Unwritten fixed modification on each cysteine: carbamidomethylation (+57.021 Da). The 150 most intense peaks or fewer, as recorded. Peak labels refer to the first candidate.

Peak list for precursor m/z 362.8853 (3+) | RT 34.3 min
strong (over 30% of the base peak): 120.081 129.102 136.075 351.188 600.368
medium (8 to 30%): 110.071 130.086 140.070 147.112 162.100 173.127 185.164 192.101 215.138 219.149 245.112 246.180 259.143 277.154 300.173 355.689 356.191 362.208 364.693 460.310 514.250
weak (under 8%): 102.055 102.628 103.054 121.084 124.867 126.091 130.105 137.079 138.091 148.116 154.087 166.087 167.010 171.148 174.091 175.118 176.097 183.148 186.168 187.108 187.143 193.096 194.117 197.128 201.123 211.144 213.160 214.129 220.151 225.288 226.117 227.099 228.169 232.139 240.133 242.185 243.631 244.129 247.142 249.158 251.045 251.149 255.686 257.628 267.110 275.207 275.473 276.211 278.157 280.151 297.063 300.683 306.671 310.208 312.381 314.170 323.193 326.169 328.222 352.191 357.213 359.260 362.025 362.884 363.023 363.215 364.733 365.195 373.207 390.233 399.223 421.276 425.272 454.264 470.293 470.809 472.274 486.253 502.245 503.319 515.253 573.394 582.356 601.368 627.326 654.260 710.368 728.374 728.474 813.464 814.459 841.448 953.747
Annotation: 110.07 = imm. H; 129.10 = y1-H2O+; 130.09 = y1-NH3+; 130.11 = y1-H2O+ M+1; 136.08 = imm. Y; 137.08 = imm. Y M+1; 147.11 = y1+; 148.12 = y1+ M+1; 176.10 = b3++; 214.13 = b2+; 228.17 = y2-H2O+; 246.18 = y2+; 257.63 = b4++; 314.17 = b5++; 323.19 = a3+; 328.22 = internal-ITI; 351.19 = b3+; 352.19 = b3+ M+1; 355.69 = b6-H2O++; 356.19 = b6-H2O++ M+1; 357.21 = parent-NH3+++; 359.26 = y3+; 362.88 = parent+++; 363.22 = parent+++ M+1; 364.69 = b6++; 365.20 = b6++ M+1; 460.31 = y4+; 486.25 = a4+; 514.25 = b4+; 515.25 = b4+ M+1; 573.39 = y5+; 627.33 = b5+; 710.37 = b6-H2O+; 728.37 = b6+
Candidate: RGHYITIVK
Probability correct: 99%
Runners-up: none found
Modified residues: none
Molecular formula: C50H83N15O12
Precursor mass error: -0.5 ppm
Source protein: Ubiquitin carboxyl-terminal hydrolase 46 (USP46, P62068)
Location: 311-319
Taxon: Homo sapiens
Termini: one end was not made by the enzyme
Stretches of unproven order: R1-G2

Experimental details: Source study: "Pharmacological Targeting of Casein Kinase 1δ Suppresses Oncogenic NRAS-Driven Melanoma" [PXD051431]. Sample species: Homo sapiens. Experimental condition: material: cells; treatment: bait: FLAG-S-USP46; extract: tandem affinity purification (anti-FLAG then S-protein). Protease used: trypsin. The measurements used Q Exactive as the mass spectrometer and HCD for fragmentation.